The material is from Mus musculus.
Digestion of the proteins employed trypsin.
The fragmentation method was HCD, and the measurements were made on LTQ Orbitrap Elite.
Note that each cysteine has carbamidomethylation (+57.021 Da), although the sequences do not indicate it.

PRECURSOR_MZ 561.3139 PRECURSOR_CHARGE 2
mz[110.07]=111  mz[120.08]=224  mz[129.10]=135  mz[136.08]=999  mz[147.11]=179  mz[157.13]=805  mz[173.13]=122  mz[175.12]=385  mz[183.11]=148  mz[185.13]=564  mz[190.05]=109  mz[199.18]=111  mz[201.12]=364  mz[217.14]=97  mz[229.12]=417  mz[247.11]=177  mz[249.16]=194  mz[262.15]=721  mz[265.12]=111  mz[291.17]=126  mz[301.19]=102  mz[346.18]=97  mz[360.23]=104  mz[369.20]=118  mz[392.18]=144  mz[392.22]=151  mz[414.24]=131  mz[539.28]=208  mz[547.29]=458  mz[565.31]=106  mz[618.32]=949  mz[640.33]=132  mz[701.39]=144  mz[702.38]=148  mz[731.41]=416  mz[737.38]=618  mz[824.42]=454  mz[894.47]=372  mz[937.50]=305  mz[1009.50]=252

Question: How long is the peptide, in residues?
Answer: 11 residues.

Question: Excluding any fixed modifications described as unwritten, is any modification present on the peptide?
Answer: No, none to report.

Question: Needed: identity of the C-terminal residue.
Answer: It is lysine (K).

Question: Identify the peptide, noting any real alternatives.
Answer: ALLSPTFTSGK [0.99]

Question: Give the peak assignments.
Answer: 120.08 [imm. F]; 129.10 [y1-H2O]; 147.11 [y1]; 157.13 [a2]; 185.13 [b2]; 291.17 [y3]; 346.18 [internal-PTF]; 369.20 [y7²⁺]; 392.22 [y4]; 539.28 [y5]; 640.33 [y6]; 737.38 [y7]; 824.42 [y8]; 937.50 [y9]
Probable second peptide in the scan: IDYIAGLDSR, 2+, precursor 561.79. Ions: 175.12 [y1]; 229.12 [b2]; 262.15 [y2]; 392.18 [b3]; 547.29 [y5]; 618.32 [y6]; 731.41 [y7]; 894.47 [y8]; 1009.50 [y9]